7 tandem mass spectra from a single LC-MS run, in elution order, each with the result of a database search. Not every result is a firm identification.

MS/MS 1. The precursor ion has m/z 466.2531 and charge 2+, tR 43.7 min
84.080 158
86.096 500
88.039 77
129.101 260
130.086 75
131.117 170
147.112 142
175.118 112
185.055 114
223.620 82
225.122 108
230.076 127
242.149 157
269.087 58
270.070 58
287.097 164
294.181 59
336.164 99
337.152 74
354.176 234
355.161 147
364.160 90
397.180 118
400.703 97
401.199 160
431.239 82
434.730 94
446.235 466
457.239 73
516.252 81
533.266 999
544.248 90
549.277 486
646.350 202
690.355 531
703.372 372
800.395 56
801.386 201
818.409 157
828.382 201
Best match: IQSATHFK (confident)
Modifications: none
Chemical formula: C42H66N12O12
Monoisotopic mass: 930.4923 Da
Mass error: -0.7 ppm
Residues whose order the peaks leave open: S3-T5
Peak identities: 147.112 is y1, 294.181 is y2, 431.239 is y3, 690.355 is y6, 818.409 is y7, 242.149 is b2, 129.101 is y1-H2O, 130.086 is y1-NH3, 800.395 is y7-H2O, 801.386 is y7-NH3, 400.703 is y7-H2O²⁺, 401.199 is y7-NH3²⁺, 225.122 is b2-NH3, 397.180 is internal SATH, 84.080 is imm(K-NH3), 86.096 is imm(L/I)

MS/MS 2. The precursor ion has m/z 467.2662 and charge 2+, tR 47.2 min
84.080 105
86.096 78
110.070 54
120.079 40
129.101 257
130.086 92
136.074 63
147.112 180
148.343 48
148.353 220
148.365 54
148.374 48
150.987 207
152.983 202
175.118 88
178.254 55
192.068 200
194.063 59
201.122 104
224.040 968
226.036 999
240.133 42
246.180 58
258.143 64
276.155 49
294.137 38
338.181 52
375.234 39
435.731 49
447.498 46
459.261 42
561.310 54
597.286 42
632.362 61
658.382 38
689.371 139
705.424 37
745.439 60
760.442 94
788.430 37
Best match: TSLLKDEK (fairly confident)
Modifications: none
Chemical formula: C40H72N10O15
Monoisotopic mass: 932.5179 Da
Mass error: -0.0 ppm
Residues whose order the peaks leave open: T1-S2, L4-D6
Peak identities: 147.112 is y1, 276.155 is y2, 632.362 is y5, 745.439 is y6, 658.382 is b6, 129.101 is y1-H2O, 130.086 is y1-NH3, 258.143 is y2-H2O, 84.080 is imm(K-NH3), 86.096 is imm(L/I)

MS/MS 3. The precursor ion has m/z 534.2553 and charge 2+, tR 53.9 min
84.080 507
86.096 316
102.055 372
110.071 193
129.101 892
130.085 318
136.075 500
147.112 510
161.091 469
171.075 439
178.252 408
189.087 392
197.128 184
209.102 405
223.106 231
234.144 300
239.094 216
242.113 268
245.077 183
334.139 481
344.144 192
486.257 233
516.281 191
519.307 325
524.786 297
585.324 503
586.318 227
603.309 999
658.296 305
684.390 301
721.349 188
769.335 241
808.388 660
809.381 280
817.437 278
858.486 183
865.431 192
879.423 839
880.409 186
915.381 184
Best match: TSASENMSLK (fairly confident)
Modifications: none
Chemical formula: C42H74N12O18S
Monoisotopic mass: 1066.4965 Da
Mass error: -0.4 ppm
Residues whose order the peaks leave open: T1-S2, E5-L9
Peak identities: 147.112 is y1, 721.349 is y6, 808.388 is y7, 879.423 is y8, 189.087 is b2, 129.101 is y1-H2O, 130.085 is y1-NH3, 171.075 is b2-H2O, 242.113 is b3-H2O, 161.091 is a2, 84.080 is imm(K-NH3), 86.096 is imm(L/I), 102.055 is imm(E)

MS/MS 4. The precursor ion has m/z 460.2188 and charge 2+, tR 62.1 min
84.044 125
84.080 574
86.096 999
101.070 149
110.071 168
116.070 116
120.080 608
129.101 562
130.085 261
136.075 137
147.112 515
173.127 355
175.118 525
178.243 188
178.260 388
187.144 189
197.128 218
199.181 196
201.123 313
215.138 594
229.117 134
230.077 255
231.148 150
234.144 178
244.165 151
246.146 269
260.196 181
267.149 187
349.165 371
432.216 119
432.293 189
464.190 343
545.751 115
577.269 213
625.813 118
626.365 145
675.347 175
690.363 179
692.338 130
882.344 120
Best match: NDLIDC[+71.0371]R (fairly confident)
Peak identities: 175.118 is y1, 349.165 is y2, 464.190 is y3, 577.269 is y4, 690.363 is y5, 230.077 is b2, 86.096 is imm(L/I)

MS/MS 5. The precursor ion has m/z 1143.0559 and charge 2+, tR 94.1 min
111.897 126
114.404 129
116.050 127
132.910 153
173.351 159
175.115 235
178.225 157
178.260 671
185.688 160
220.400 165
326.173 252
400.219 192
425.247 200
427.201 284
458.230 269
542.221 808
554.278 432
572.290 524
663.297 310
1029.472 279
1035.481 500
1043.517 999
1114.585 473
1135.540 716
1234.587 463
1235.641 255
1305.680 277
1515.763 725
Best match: EVPSNQDPLAVSASNLPEFDR (fairly confident)
Modifications: none
Chemical formula: C98H153N27O36
Monoisotopic mass: 2284.0972 Da
Mass error: +0.0 ppm
Residues whose order the peaks leave open: E1-P3, S4-D7, P8-A10, S12-L16, P17-D20
Peak identities: 175.115 is y1, 663.297 is y5, 1135.540 is y10, 1234.587 is y11, 1515.763 is y14, 326.173 is b3

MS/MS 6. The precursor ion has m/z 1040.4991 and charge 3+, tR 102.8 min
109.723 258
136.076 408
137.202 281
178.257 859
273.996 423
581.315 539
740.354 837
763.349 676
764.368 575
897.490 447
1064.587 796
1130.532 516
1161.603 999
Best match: [-17.0265]-QGYLGNFVNNEIHYYYPPVKPQGC[+71.0371]HK (tentative)
Peak identities: 740.354 is y6, 1064.587 is y9, 1161.603 is y10, 581.315 is y10²⁺, 763.349 is b7, 136.076 is imm(Y)

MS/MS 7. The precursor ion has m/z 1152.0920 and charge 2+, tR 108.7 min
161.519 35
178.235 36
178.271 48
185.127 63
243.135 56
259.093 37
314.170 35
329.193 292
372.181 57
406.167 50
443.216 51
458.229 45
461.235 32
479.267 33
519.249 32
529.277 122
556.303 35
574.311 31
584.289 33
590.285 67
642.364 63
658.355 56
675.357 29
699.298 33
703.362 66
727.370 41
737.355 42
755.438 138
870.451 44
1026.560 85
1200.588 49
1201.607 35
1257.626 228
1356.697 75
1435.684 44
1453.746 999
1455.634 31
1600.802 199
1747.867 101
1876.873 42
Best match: LALEEFFPVGC[+71.0371]GVDIIAEPGR (fairly confident)
Peak identities: 329.193 is y3, 458.229 is y4, 529.277 is y5, 642.364 is y6, 755.438 is y7, 870.451 is y8, 1026.560 is y10, 1200.588 is y11, 1257.626 is y12, 1356.697 is y13, 1453.746 is y14, 727.370 is y14²⁺, 1600.802 is y15, 1747.867 is y16, 185.127 is b2, 556.303 is b5, 703.362 is b6, 243.135 is internal LE, 259.093 is internal EE, 314.170 is internal ALE

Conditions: Yeast (Saccharomyces cerevisiae) strains expressing HA-tagged Tom40 or a Tom40-18 variant were compared with a pdr5-deletion strain carrying the empty p426-ADH vector, four replicates each. The design likely probes proteins associated with the mitochondrial outer membrane translocase Tom40. Sample conditions: organism: Saccharomyces cerevisiae. Peptides were produced with trypsin as the protease. Fragmentation mode: HCD.